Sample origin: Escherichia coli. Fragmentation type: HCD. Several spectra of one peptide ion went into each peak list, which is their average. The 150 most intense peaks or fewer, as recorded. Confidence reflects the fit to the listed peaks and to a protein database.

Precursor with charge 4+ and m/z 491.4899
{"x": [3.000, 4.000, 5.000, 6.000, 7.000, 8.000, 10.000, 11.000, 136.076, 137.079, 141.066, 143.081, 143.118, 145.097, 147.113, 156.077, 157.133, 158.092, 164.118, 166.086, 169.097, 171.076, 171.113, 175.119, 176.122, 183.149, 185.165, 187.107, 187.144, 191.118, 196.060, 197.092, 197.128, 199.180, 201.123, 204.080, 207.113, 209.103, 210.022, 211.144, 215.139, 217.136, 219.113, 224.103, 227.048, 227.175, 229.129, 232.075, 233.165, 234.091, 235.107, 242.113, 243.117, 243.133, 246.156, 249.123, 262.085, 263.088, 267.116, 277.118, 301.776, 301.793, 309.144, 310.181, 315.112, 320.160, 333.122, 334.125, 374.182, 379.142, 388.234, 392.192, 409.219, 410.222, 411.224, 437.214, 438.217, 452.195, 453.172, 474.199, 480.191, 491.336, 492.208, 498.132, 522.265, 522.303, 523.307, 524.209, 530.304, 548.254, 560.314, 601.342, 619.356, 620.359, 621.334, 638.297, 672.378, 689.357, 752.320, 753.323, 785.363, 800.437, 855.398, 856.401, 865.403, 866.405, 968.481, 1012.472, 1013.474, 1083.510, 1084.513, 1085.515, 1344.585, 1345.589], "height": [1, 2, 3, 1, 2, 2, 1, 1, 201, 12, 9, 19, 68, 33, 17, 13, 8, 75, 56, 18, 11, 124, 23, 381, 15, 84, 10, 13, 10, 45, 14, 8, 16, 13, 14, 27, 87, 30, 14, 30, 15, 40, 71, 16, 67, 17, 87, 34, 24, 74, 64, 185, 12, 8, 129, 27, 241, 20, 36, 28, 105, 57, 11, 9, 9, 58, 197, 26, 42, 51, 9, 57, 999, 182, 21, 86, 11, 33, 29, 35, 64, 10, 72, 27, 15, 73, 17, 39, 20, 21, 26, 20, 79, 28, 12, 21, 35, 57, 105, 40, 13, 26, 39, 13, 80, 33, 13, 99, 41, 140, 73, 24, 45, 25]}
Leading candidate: TC(+57.02)AFIDAEHALDPIYAR
Estimated confidence: 0.99
Molecular formula: C87H131N23O27S; Intensity explained: 61%; Protein: Protein RecA (recA, P0A7G6); Residues the ladder does not order: T1-C2, I5-D12
Marked peaks: y1 175.119, y2 246.156, y3 409.219, y4 522.303, y5 619.356, y5^2 310.181, b2 262.085, b3 333.122, b4 480.191, b12 1344.585, y1-NH3 158.092, y2-NH3 229.129, y3-NH3 392.192, b3-H2O 315.112, a2 234.091, a4 452.195, int PI-CO 183.149, int AF-CO 191.118, int C(+57.02)A-CO 204.080, int YA-CO 207.113, int HA 209.103, int PI 211.144, int AF 219.113, int C(+57.02)A 232.075, int YA 235.107, int C(+57.02)AF 379.142, int HALD 437.214, int DAEH 453.172, imm. Y 136.076, imm. Y iso1 137.079, y1 iso1 176.122, b2 iso1 263.088, b3 iso1 334.125, y3 iso1 410.222, y3 iso2 411.224, int HALD iso1 438.217, y4 iso1 523.307, y5 iso1 620.359, b12 iso1 1345.589